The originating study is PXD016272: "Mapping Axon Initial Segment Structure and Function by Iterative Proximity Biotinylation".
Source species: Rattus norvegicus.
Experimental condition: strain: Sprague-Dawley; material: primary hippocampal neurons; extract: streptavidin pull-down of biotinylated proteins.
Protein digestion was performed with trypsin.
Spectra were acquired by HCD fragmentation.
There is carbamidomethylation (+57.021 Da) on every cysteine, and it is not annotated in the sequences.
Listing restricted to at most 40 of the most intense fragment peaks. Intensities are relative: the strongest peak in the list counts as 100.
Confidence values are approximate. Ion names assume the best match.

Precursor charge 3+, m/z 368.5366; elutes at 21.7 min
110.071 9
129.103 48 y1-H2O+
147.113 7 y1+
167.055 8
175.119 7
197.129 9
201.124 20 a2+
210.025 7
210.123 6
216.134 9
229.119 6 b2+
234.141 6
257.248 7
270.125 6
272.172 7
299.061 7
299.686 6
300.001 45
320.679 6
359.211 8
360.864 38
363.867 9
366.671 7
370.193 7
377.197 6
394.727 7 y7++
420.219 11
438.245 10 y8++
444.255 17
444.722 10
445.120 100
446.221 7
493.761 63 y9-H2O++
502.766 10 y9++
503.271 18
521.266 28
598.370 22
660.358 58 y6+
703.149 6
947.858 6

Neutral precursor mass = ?
From (m/z − 1.00728) × 3 we get 1102.588 Da.

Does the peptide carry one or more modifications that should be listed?
No modification to report.

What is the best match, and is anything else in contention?
VESKPSVTEK, secure